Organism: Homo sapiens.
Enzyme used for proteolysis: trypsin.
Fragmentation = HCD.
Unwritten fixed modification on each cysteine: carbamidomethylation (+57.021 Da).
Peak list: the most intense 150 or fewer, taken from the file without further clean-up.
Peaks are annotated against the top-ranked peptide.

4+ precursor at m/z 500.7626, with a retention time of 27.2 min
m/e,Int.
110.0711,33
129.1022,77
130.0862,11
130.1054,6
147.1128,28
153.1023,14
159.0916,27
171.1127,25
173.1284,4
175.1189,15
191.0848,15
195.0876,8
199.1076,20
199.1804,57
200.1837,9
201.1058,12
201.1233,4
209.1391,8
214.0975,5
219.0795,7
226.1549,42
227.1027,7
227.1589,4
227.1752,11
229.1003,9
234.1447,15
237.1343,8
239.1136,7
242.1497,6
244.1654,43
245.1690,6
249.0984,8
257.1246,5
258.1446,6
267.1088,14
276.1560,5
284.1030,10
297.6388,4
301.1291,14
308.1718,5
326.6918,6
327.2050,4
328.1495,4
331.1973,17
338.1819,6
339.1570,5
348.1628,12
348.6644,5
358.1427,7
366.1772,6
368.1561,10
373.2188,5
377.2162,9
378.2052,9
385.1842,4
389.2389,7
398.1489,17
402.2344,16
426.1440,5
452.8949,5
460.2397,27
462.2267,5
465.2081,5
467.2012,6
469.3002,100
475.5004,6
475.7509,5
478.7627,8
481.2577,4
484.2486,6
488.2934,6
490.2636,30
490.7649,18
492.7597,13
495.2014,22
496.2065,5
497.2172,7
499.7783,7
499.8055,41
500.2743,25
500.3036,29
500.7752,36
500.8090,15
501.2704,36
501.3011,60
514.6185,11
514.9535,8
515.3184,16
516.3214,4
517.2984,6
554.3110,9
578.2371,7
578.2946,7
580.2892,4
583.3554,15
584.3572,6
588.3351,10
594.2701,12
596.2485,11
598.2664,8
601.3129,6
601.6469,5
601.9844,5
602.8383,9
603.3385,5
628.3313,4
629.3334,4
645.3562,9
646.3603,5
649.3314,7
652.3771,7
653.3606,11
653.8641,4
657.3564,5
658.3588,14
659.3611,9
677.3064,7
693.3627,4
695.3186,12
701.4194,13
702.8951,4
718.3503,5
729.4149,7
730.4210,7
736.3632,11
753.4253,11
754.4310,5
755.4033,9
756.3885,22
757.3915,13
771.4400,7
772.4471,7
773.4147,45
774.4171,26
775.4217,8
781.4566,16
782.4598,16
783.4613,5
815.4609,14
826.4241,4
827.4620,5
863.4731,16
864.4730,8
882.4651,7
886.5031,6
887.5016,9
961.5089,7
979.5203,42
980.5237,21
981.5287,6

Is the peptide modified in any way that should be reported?
No, none.

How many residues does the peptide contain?
Its length is 18 residues.

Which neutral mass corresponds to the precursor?
It comes to 1999.021 Da, via (m/z − 1.00728) × 4.

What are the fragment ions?
m/z 147.1128: y1+ +K
m/z 244.1654: y2+ +P
m/z 331.1973: y3+ +S
m/z 402.2344: y4+ +A
m/z 515.3184: y5+ +L
m/z 652.3771: y6+ +H
m/z 326.6918: y6++
m/z 753.4253: y7+ +T
m/z 377.2162: y7++
m/z 882.4651: y8+ +E
m/z 979.5203: y9+ +P
m/z 490.2636: y9++
m/z 554.3110: y10++ +K
m/z 602.8383: y11++ +P
m/z 653.3606: y12++ +T
m/z 702.8951: y13++ +V
m/z 514.6185: y14+++ +H
m/z 601.3129: y16+++ +ME
m/z 475.5004: y17++++ +P
m/z 199.1076: b2+ +TP
m/z 596.2485: b5+ +MEH
m/z 695.3186: b6+ +V
m/z 348.1628: b6++
m/z 129.1022: y1-H2O+
m/z 130.0862: y1-NH3+
m/z 226.1549: y2-H2O+
m/z 961.5089: y9-H2O+
m/z 481.2577: y9-H2O++
m/z 578.2371: b5-H2O+
m/z 677.3064: b6-H2O+
m/z 339.1570: b6-H2O++
m/z 826.4241: b15-H2O++
m/z 171.1127: a2+
m/z 327.2050: int. TPK
m/z 328.1495: int. PET
m/z 338.1819: int. HVT
m/z 358.1427: int. PME
m/z 366.1772: int. EHV
m/z 368.1561: int. ETH
m/z 398.1489: int. MEH
m/z 465.2081: int. PETH
m/z 495.2014: int. PMEH
m/z 497.2172: int. MEHV
m/z 578.2946: int. PETHL
m/z 594.2701: int. PMEHV
m/z 649.3314: int. PETHLA
m/z 110.0711: immonium H
m/z 130.1054: y1-H2O+ 13C
m/z 227.1589: y2-H2O+ 13C
m/z 245.1690: y2+ 13C
m/z 348.6644: b6++ 13C
m/z 475.7509: y17++++ 13C
m/z 490.7649: y9++ 13C
m/z 496.2065: int. PMEH 13C
m/z 514.9535: y14+++ 13C
m/z 516.3214: y5+ 13C
m/z 601.6469: y16+++ 13C
m/z 601.9844: y16+++ 13C2
m/z 603.3385: y11++ 13C
m/z 653.8641: y12++ 13C
m/z 754.4310: y7+ 13C
m/z 980.5237: y9+ 13C
m/z 981.5287: y9+ 13C2

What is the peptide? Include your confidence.
TPMEHVTPKPETHLASPK [99%]